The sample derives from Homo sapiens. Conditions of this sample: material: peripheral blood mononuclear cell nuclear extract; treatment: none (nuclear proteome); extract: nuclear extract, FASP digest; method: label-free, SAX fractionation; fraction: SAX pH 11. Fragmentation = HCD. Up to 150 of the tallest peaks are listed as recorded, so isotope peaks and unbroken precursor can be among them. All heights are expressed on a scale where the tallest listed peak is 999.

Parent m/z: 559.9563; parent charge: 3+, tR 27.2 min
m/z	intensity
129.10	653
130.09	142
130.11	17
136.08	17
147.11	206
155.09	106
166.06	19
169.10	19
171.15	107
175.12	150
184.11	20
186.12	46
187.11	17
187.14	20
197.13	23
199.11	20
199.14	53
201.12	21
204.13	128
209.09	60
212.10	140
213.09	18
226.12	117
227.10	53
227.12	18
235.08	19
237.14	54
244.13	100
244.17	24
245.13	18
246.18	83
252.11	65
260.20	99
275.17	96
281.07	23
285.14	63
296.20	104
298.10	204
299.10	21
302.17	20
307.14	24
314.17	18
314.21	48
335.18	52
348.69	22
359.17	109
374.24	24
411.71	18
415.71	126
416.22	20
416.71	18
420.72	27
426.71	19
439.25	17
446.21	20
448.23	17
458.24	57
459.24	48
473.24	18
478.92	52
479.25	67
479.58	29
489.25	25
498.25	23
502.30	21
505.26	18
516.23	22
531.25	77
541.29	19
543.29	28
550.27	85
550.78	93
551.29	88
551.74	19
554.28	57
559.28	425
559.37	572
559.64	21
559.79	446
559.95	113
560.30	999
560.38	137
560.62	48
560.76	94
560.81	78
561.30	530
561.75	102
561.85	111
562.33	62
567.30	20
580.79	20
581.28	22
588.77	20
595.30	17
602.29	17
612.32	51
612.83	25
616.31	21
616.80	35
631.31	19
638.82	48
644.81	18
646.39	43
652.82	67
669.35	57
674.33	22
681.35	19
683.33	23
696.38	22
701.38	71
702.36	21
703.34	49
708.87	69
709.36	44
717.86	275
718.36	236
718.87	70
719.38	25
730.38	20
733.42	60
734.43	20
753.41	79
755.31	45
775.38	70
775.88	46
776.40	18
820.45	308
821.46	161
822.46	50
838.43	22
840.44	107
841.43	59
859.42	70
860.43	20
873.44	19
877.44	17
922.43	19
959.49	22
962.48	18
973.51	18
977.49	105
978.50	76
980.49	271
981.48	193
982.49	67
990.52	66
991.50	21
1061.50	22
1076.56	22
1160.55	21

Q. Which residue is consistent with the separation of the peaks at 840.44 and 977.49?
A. The gap is 137.05, which matches histidine (H), residue mass 137.06.

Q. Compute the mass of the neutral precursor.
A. 1676.847 Da. Working: subtract the proton mass 1.00728 from the m/z, then multiply by 3.

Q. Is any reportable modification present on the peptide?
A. The answer is no.

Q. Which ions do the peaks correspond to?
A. 129.10 y1-18 | 130.09 y1-17 | 130.11 y1-18 13C | 147.11 y1 | 186.12 y2-18 | 187.11 y2-17 | 204.13 y2 | 226.12 b2-18 | 227.10 b2-17 | 227.12 b2-18 13C | 244.13 b2 | 245.13 b2 13C | 252.11 GHG internal | 275.17 y3 | 348.69 y8(2+) | 359.17 PNF internal | 374.24 y4 | 411.71 y10-18(2+) | 420.72 y10(2+) | 458.24 PNFV internal | 489.25 y11(2+) | 498.25 NFVH internal | 502.30 y6 | 554.28 precursor-17(3+) | 602.29 b5 | 612.32 y13(2+) | 612.83 y13(2+) 13C | 652.82 b13(2+) | 669.35 y14(2+) | 696.38 y8 | 708.87 y15-18(2+) | 709.36 y15-17(2+) | 717.86 y15(2+) | 718.36 y15(2+) 13C | 753.41 y9 | 775.38 y16(2+) | 775.88 y16(2+) 13C | 838.43 b7 | 840.44 y10 | 841.43 y10 13C | 959.49 y11-18 | 977.49 y11 | 978.50 y11 13C | 1076.56 y12

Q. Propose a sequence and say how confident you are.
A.
1. KDPNFVHSGHGGAVAGK	very high, 99%

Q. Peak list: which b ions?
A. b2, b5, b7 and b13.

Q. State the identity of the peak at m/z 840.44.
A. That peak, m/z 840.44, is y10: the last 10 residues (SGHGGAVAGK), charge 1+.

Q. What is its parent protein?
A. INO80 complex subunit C (INO80C, Q6PI98), residues 84 to 100.

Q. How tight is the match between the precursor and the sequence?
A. Calculated m/z: 559.9534; error: +5.2 ppm.